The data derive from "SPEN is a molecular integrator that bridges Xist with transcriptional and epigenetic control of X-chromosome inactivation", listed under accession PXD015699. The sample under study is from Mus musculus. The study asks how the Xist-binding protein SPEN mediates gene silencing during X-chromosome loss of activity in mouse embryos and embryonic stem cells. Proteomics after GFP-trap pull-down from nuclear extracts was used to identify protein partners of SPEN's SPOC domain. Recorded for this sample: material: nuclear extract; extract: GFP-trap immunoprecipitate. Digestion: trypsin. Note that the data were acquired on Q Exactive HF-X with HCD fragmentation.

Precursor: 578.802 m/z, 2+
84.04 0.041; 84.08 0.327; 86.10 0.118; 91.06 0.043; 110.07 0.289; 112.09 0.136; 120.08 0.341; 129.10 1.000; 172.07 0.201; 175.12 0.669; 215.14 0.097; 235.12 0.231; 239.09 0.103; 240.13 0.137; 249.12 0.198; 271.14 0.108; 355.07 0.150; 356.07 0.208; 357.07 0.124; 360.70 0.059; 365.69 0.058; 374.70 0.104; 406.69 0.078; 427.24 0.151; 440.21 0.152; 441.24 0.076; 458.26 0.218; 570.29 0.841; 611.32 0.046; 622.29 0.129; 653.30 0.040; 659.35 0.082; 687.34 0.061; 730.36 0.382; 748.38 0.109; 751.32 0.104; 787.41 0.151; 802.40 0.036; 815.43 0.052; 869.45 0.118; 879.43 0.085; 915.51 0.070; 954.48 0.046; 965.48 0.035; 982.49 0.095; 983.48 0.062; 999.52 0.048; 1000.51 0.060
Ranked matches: {"NGVRPSHFSR": "almost certain"}
PTMs: none; Elemental formula: C49H77N19O14; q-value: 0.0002; Source protein: Small ribosomal subunit protein eS19 (Rps19, Q9CZX8); Residues the ladder does not order: N1-G2, P5-S6, F8-S9
Explained peaks:
175.12 y1
730.36 y6
365.69 y6^2
172.07 b2
271.14 b3
427.24 b4
611.32 b6
748.38 b7
374.70 b7^2
982.49 b9
869.45 y7-17
570.29 prec-17^2
110.07 Imm-H
112.09 Imm-R-17
120.08 Imm-F